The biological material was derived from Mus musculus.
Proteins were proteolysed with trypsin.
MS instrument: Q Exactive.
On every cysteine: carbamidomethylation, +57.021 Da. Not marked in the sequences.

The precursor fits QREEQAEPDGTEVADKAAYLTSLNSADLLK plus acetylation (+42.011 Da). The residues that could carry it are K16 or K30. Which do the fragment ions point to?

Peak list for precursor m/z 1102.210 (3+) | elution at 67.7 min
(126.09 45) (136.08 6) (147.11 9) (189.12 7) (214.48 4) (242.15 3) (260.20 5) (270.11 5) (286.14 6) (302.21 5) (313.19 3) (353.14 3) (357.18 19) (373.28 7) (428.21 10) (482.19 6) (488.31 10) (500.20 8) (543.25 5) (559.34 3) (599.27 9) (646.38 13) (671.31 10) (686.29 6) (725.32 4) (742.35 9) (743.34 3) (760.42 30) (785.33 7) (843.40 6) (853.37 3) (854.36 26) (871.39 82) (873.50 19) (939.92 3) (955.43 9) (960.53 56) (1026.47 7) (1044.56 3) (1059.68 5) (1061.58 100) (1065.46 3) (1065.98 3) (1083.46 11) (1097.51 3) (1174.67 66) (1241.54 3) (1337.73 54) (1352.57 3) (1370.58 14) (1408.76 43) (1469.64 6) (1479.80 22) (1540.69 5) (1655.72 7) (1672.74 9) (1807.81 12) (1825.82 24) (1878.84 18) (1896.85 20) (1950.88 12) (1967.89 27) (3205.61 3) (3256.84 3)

Result: site K16, QREEQAEPDGTEVADK[Acetyl]AAYLTSLNSADLLK. Checked against y9+ at 960.53, y10+ at 1061.58 and y11+ at 1174.67: K16 fits, no fit for K30.

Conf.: confident
Ion assignments: 147.11 -> y1+; 260.20 -> y2+; 373.28 -> y3+; 488.31 -> y4+; 559.34 -> y5+; 646.38 -> y6+; 760.42 -> y7+; 873.50 -> y8+; 960.53 -> y9+; 1061.58 -> y10+; 1174.67 -> y11+; 1337.73 -> y12+; 1408.76 -> y13+; 1479.80 -> y14+; 543.25 -> b4+; 671.31 -> b5+; 742.35 -> b6+; 871.39 -> b7+; 1083.46 -> b9+; 1241.54 -> b11+; 1370.58 -> b12+; 1469.64 -> b13+; 1540.69 -> b14+; 1655.72 -> b15+; 1825.82 -> b16+; 1896.85 -> b17+; 1967.89 -> b18+; 1065.98 -> b19++; 1044.56 -> y10-NH3+; 725.32 -> b6-NH3+; 853.37 -> b7-H2O+; 854.36 -> b7-NH3+; 1065.46 -> b9-H2O+; 1352.57 -> b12-H2O+; 1807.81 -> b16-H2O+; 1878.84 -> b17-H2O+; 939.92 -> b17-H2O++; 843.40 -> a7+; 242.15 -> int(K[Acetyl]A); 270.11 -> int(PDG); 286.14 -> int(DK[Acetyl]); 313.19 -> int(K[Acetyl]AA); 357.18 -> int(ADK[Acetyl]); 428.21 -> int(ADK[Acetyl]A); 500.20 -> int(PDGTE); 599.27 -> int(PDGTEV); 126.09 -> imm(K(ac)-NH3); 136.08 -> imm(Y)